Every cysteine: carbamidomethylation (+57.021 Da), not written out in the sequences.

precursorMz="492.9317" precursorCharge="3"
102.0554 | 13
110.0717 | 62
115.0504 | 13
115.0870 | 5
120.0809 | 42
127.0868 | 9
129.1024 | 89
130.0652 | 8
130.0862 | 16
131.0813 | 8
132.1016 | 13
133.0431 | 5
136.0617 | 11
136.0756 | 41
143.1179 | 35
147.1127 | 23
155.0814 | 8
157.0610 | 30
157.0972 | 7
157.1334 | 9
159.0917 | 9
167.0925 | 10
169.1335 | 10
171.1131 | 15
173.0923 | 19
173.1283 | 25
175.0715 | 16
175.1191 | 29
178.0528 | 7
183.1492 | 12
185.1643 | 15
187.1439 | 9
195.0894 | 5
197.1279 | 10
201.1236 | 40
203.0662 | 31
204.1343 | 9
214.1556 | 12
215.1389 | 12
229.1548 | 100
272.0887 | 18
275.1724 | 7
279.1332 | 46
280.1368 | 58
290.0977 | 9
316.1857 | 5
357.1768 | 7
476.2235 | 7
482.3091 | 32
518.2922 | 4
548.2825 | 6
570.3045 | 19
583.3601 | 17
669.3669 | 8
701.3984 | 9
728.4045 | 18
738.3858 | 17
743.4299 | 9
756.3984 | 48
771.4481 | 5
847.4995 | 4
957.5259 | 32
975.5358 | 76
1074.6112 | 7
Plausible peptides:
* SDSLVPGTHTPPIR	0.99
Molecular formula: C64H105N19O21; Theoretical neutral mass: 1475.7732 Da; Mass error: +0.0 ppm; Source protein: Phosphatase and actin regulator 1 (Phactr1, Q2M3X8); Protein's organism: Mus musculus; Measured neutral mass: 1475.773 Da; Order not fixed by the main ion series: S1-D2, P6-H9, P11-I13
Labelled peaks:
102.0554 | 13 (unknown)
110.0717 | 62 (immonium H)
115.0504 | 13 (unknown)
115.0870 | 5 (unknown)
120.0809 | 42 (unknown)
127.0868 | 9 (unknown)
129.1024 | 89 (unknown)
130.0652 | 8 (unknown)
130.0862 | 16 (unknown)
131.0813 | 8 (unknown)
132.1016 | 13 (unknown)
133.0431 | 5 (unknown)
136.0617 | 11 (unknown)
136.0756 | 41 (unknown)
143.1179 | 35 (unknown)
147.1127 | 23 (unknown)
155.0814 | 8 (unknown)
157.0610 | 30 (unknown)
157.0972 | 7 (unknown)
157.1334 | 9 (unknown)
159.0917 | 9 (unknown)
167.0925 | 10 (unknown)
169.1335 | 10 (unknown)
171.1131 | 15 (unknown)
173.0923 | 19 (unknown)
173.1283 | 25 (unknown)
175.0715 | 16 (a2)
175.1191 | 29 (y1)
178.0528 | 7 (unknown)
183.1492 | 12 (unknown)
185.1643 | 15 (unknown)
187.1439 | 9 (unknown)
195.0894 | 5 (unknown)
197.1279 | 10 (unknown)
201.1236 | 40 (unknown)
203.0662 | 31 (b2)
204.1343 | 9 (unknown)
214.1556 | 12 (unknown)
215.1389 | 12 (unknown)
229.1548 | 100 (unknown)
272.0887 | 18 (b3-H2O)
275.1724 | 7 (unknown)
279.1332 | 46 (unknown)
280.1368 | 58 (unknown)
290.0977 | 9 (b3)
316.1857 | 5 (unknown)
357.1768 | 7 (unknown)
476.2235 | 7 (unknown)
482.3091 | 32 (y4)
518.2922 | 4 (unknown)
548.2825 | 6 (unknown)
570.3045 | 19 (unknown)
583.3601 | 17 (y5)
669.3669 | 8 (unknown)
701.3984 | 9 (unknown)
728.4045 | 18 (unknown)
738.3858 | 17 (unknown)
743.4299 | 9 (unknown)
756.3984 | 48 (unknown)
771.4481 | 5 (unknown)
847.4995 | 4 (unknown)
957.5259 | 32 (y9-H2O)
975.5358 | 76 (y9)
1074.6112 | 7 (y10)

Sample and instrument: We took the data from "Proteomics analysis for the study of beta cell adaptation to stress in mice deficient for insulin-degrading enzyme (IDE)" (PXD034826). The biological source of the sample is Mus musculus. Experimental condition: strain: NOD; material: pancreatic islets. Proteolytic enzyme: trypsin. Acquisition instrument: timsTOF. Processing: isotope clusters collapsed and converted to charge 1; other peaks left as measured.